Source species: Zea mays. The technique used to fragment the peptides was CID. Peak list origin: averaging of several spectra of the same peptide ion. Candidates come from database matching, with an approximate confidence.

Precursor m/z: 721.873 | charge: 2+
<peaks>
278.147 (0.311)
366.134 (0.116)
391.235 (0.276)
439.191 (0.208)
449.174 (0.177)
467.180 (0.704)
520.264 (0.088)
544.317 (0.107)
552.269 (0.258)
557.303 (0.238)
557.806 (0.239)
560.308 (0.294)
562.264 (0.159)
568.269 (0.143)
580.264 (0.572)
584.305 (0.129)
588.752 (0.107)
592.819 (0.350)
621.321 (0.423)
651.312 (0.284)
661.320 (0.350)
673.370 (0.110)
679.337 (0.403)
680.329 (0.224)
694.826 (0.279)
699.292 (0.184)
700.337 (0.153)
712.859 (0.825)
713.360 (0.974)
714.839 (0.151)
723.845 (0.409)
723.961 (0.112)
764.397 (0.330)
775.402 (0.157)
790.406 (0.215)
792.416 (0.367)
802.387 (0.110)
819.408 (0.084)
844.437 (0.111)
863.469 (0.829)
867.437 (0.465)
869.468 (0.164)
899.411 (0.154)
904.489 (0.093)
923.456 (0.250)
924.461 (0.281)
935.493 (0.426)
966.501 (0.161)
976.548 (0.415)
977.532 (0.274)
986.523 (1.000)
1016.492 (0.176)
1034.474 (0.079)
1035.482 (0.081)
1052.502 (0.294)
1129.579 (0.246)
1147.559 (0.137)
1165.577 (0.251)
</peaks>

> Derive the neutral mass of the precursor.
1441.731 Da = 2 × (m/z − 1.00728).

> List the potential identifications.
EEAHLVLMELMK, 0.99

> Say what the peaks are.
278.147 (y2), 391.235 (y3), 520.264 (y4), 651.312 (y5), 764.397 (y6), 863.469 (y7), 976.548 (y8), 557.303 (y9²⁺), 592.819 (y10²⁺), 467.180 (b4), 580.264 (b5), 679.337 (b6), 792.416 (b7), 923.456 (b8), 1052.502 (b9), 1165.577 (b10), 584.305 (y10-NH3²⁺), 449.174 (b4-H2O), 562.264 (b5-H2O), 661.320 (b6-H2O), 1034.474 (b9-H2O), 1147.559 (b10-H2O), 439.191 (a4), 552.269 (a5), 712.859 (prec-H2O²⁺), 713.360 (prec-NH3²⁺), 557.806 (y9²⁺ M+1), 680.329 (b6 M+1), 924.461 (b8 M+1), 1035.482 (b9-H2O M+1)

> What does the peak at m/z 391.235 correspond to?
The identity of the m/z 391.235 peak is y3: the last 3 residues (LMK), charge 1+.

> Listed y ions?
y2, y3, y4, y5, y6, y7, y8, y9 and y10.